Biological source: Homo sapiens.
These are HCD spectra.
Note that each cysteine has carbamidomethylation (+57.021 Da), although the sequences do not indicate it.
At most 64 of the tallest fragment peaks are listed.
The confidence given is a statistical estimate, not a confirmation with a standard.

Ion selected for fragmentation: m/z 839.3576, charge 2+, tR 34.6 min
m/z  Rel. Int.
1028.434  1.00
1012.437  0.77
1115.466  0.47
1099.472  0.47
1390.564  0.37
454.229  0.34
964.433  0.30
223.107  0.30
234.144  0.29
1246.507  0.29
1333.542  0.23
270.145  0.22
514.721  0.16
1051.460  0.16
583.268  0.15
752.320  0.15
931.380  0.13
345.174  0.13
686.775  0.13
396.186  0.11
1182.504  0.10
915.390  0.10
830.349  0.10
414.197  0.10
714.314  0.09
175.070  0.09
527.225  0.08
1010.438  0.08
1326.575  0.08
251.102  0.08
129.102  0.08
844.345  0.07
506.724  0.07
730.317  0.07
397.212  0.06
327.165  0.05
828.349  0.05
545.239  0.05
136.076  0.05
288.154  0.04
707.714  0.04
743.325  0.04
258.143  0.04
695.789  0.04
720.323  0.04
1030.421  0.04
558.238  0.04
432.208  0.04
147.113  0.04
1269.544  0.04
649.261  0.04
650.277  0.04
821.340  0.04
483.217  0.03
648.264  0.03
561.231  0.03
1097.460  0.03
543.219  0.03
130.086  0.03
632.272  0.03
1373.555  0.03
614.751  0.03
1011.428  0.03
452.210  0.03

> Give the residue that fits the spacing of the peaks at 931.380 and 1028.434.
Observed 97.054, residue mass 97.053, matched to proline (P).

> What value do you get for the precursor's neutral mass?
Subtract 1.00728 from the m/z and multiply the result by 2: 1676.701 Da.

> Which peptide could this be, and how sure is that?
SSLGSMSPSNM[Oxidation]EGYSK (prob. 99%)

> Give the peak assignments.
129.102 is y1-H2O, 130.086 is y1-NH3, 136.076 is Imm-Y, 147.113 is y1, 175.070 is b2, 223.107 is internal-YS-CO, 234.144 is y2, 251.102 is internal-YS, 258.143 is internal-SLG, 270.145 is b3-H2O, 288.154 is b3, 327.165 is b4-H2O, 345.174 is b4, 397.212 is y3, 414.197 is b5-H2O, 432.208 is b5, 454.229 is y4, 514.721 is y9 2+, 545.239 is b6-H2O, 558.238 is y10 2+, 583.268 is y5, 614.751 is y11-H2O 2+, 632.272 is b7-H2O, 650.277 is b7, 686.775 is y13-H2O 2+, 695.789 is y13 2+, 720.323 is y14-CH4SO 2+, 730.317 is y6, 743.325 is y14-H2O 2+, 752.320 is y14 2+, 830.349 is parent-H2O 2+, 844.345 is y7, 931.380 is y8, 964.433 is y9-CH4SO, 1010.438 is y9-H2O, 1011.428 is y9-NH3, 1028.434 is y9, 1051.460 is y10-CH4SO, 1097.460 is y10-H2O, 1115.466 is y10, 1182.504 is y11-CH4SO, 1246.507 is y11, 1269.544 is y12-CH4SO, 1333.542 is y12, 1373.555 is y13-NH3, 1390.564 is y13

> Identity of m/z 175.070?
m/z 175.070 is assigned as b2, that is, the first 2 residues (SS), charge 1+.

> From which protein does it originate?
Coxsackievirus and adenovirus receptor (CXADR, P78310), residues 300 to 315.

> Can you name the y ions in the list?
y1, y2, y3, y4, y5, y6, y7, y8, y9, y10, y11, y12, y13 and y14.